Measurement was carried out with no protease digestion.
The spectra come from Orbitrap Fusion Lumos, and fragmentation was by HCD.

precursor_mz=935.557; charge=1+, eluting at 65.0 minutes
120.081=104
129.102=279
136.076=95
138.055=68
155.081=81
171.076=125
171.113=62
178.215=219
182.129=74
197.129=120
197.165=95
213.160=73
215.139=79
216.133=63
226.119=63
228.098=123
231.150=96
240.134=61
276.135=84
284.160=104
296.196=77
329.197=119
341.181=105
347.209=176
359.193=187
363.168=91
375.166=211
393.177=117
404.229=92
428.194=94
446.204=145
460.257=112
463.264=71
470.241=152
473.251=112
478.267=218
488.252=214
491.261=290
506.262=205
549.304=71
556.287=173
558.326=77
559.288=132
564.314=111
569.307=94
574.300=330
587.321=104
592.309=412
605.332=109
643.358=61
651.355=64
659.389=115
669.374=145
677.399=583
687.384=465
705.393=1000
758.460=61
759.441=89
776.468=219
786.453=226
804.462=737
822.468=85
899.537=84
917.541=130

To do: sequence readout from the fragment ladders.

The precursor, m/z 935.557 with charge state 1+, has neutral mass 934.550 Da.

b series, N-terminal end first, starting from the mass of a proton (1.007):
b? 347.209: +346.202 = a gap that this step does not resolve
b? 404.229: +57.020 = G
b? 491.261: +87.032 = S
b? 592.309: +101.048 = T
b? 705.393: +113.084 = L/I
b? 804.462: +99.069 = V
Last b ion to whole peptide (MH+, less water): 113.08 = L/I

What the steps support is <346.202>GSTLVL; they leave the rest open. Read L as L or I.

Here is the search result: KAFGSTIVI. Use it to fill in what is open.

346.202: KAF, 346.200 by calculation
Whole peptide: calculated 934.549 Da, measured 934.550.

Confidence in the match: very strong
Peak assignments:
immonium F	120.08
y2-H2O	213.16
int AFG	276.14
b3	347.21
int GSTI	359.19
int AFGS	363.17
int FGST	393.18
b4	404.23
a5	463.26
b5-H2O	473.25
b5	491.26
a6	564.31
b6-H2O	574.30
b6	592.31
a7	677.40
b7-H2O	687.38
b7	705.39
a8	776.47
b8-H2O	786.45
b8	804.46
precursor-H2O	917.54